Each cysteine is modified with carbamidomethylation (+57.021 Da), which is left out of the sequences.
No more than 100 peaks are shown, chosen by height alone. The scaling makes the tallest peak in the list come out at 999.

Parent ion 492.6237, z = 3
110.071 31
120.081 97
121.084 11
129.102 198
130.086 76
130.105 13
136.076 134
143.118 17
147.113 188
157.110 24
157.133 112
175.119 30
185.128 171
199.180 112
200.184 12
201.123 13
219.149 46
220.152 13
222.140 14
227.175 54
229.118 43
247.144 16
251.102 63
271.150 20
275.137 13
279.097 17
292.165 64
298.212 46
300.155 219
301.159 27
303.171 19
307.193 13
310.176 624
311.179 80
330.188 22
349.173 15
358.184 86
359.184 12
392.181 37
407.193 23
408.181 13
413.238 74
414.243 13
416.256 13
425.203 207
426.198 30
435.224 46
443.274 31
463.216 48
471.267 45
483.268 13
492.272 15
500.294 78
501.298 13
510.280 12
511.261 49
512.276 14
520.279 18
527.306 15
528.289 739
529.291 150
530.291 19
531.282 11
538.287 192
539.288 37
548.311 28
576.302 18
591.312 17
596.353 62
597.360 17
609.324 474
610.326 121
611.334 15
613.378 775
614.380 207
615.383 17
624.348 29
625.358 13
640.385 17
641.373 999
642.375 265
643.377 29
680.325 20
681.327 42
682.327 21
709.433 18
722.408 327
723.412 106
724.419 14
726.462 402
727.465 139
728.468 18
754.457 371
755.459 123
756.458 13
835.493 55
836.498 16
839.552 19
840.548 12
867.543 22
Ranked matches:
- RNSLGLIIALDYK - 0.99
Matched intensity: 92% | Backbone bonds with an ion: 11 of 12 | Neutral mass: 1474.849 Da
Annotation: 147.113 -> y1, 310.176 -> y2, 425.203 -> y3, 538.287 -> y4, 609.324 -> y5, 722.408 -> y6, 835.493 -> y7, 271.150 -> b2, 358.184 -> b3, 471.267 -> b4, 528.289 -> b5, 641.373 -> b6, 754.457 -> b7, 867.543 -> b8, 129.102 -> y1-H2O, 130.086 -> y1-NH3, 292.165 -> y2-H2O, 407.193 -> y3-H2O, 408.181 -> y3-NH3, 520.279 -> y4-H2O, 591.312 -> y5-H2O, 510.280 -> b5-H2O, 511.261 -> b5-NH3, 624.348 -> b6-NH3, 330.188 -> a3, 443.274 -> a4, 500.294 -> a5, 613.378 -> a6, 726.462 -> a7, 157.133 -> internal IA-CO, 185.128 -> internal IA, 199.180 -> internal LI-CO, 201.123 -> internal SL, 227.175 -> internal LI, 229.118 -> internal LD, 251.102 -> internal DY-CO, 279.097 -> internal DY, 298.212 -> internal IIA, 300.155 -> internal ALD, 392.181 -> internal LDY, 413.238 -> internal IALD, 463.216 -> internal ALDY, 136.076 -> immonium Y, 130.105 -> y1-H2O isotope, 200.184 -> internal LI-CO isotope, 301.159 -> internal ALD isotope, 311.179 -> y2 isotope, 359.184 -> b3 isotope, 414.243 -> internal IALD isotope, 501.298 -> a5 isotope, 529.291 -> b5 isotope, 530.291 -> b5 2nd isotope, 539.288 -> y4 isotope, 610.326 -> y5 isotope, 611.334 -> y5 2nd isotope, 614.380 -> a6 isotope, 615.383 -> a6 2nd isotope, 642.375 -> b6 isotope, 643.377 -> b6 2nd isotope, 723.412 -> y6 isotope, 724.419 -> y6 2nd isotope, 727.465 -> a7 isotope, 728.468 -> a7 2nd isotope, 755.459 -> b7 isotope, 756.458 -> b7 2nd isotope, 836.498 -> y7 isotope

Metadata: Recorded for this sample: run type: standard. Fragmentation: HCD. Sample: chemically synthesised peptides.